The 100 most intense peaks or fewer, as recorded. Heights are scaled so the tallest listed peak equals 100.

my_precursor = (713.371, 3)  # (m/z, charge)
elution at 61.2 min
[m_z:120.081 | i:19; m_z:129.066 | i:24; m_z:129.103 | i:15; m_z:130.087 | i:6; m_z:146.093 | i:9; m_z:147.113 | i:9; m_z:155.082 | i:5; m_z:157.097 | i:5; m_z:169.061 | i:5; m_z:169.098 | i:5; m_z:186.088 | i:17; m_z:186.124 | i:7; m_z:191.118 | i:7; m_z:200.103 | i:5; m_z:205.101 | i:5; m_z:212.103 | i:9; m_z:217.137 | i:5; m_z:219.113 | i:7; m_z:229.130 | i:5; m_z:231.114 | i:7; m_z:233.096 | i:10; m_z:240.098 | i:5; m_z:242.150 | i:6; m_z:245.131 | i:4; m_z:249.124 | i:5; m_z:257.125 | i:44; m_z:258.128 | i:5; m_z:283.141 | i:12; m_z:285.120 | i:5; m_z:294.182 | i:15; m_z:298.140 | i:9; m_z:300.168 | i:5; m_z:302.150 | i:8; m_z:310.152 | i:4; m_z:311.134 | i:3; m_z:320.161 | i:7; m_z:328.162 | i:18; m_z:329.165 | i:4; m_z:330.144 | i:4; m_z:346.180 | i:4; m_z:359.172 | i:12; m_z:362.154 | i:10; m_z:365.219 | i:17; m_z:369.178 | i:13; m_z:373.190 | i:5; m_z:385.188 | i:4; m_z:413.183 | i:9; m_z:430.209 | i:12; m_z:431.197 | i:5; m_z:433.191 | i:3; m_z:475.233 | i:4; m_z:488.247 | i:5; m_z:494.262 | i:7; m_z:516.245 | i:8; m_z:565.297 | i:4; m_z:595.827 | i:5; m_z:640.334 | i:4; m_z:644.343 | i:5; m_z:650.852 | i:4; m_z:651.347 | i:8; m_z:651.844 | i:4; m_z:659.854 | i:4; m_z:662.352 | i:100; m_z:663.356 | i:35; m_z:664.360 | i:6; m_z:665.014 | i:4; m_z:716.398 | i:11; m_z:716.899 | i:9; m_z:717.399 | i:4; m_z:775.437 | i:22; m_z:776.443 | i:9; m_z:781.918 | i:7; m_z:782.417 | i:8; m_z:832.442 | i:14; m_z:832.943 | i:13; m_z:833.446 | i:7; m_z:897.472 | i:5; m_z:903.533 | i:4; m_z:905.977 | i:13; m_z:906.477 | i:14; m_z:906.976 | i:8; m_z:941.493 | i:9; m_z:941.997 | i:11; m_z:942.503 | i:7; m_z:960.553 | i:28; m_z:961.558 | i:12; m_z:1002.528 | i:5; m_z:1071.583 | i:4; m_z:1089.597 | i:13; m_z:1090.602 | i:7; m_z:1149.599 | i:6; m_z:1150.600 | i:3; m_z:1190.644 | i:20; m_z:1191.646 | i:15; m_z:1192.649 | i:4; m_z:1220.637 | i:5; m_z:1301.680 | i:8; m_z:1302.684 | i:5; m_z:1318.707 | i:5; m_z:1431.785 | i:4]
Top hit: AGQAFTMLQTEGKIPAEAFK - 99%
Elemental formula: C96H152N24O29S; Calculated mass: 2137.0878 Da; Matched intensity: 85%; Bonds covered: 18 of 19; From protein: Nuclear RNA export factor 2 (NXF2, Q9GZY0)
Assignments: 120.081 imm(F); 129.066 b_2+; 129.103 y_1-H2O+; 130.087 y_1-NH3+; 147.113 y_1+; 169.098 int(PA); 186.088 int(GQ); 186.124 int(GK); 191.118 int(AF-CO); 200.103 int(QA); 205.101 int(TM-CO); 217.137 int(ML-CO); 219.113 int(AF); 229.130 a_3+; 231.114 int(FT-H2O); 233.096 int(TM); 240.098 b_3-NH3+; 242.150 int(LQ); 245.131 int(ML); 249.124 int(FT); 257.125 b_3+; 258.128 b_3+ iso1; 294.182 y_2+; 298.140 int(PAE); 300.168 a_4+; 302.150 int(AFT-H2O); 310.152 b_4-H2O+; 311.134 b_4-NH3+; 320.161 int(AFT); 328.162 b_4+; 329.165 b_4+ iso1; 346.180 int(TML); 365.219 y_3+; 369.178 int(PAEA); 373.190 int(MLQ); 475.233 b_5+; 494.262 y_4+; 516.245 int(PAEAF); 565.297 y_5+; 595.827 y_11++; 644.343 y_6-H2O+; 650.852 y_12-H2O++; 651.347 y_12-NH3++; 651.844 y_12-NH3++ iso1; 659.854 y_12++; 662.352 y_6+; 663.356 y_6+ iso1; 664.360 y_6+ iso2; 716.398 y_13++; 716.899 y_13++ iso1; 717.399 y_13++ iso2; 775.437 y_7+; 776.443 y_7+ iso1; 781.918 y_14++; 782.417 y_14++ iso1; 832.442 y_15++; 832.943 y_15++ iso1; 833.446 y_15++ iso2; 903.533 y_8+; 905.977 y_16++; 906.477 y_16++ iso1; 906.976 y_16++ iso2; 941.493 y_17++; 941.997 y_17++ iso1; 942.503 y_17++ iso2; 960.553 y_9+; 961.558 y_9+ iso1; 1071.583 y_10-H2O+; 1089.597 y_10+; 1090.602 y_10+ iso1; 1190.644 y_11+; 1191.646 y_11+ iso1; 1192.649 y_11+ iso2; 1301.680 y_12-NH3+; 1302.684 y_12-NH3+ iso1; 1318.707 y_12+; 1431.785 y_13+

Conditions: Organism(s): Homo sapiens. Proteolysis was carried out with trypsin. Peptides were fragmented with HCD.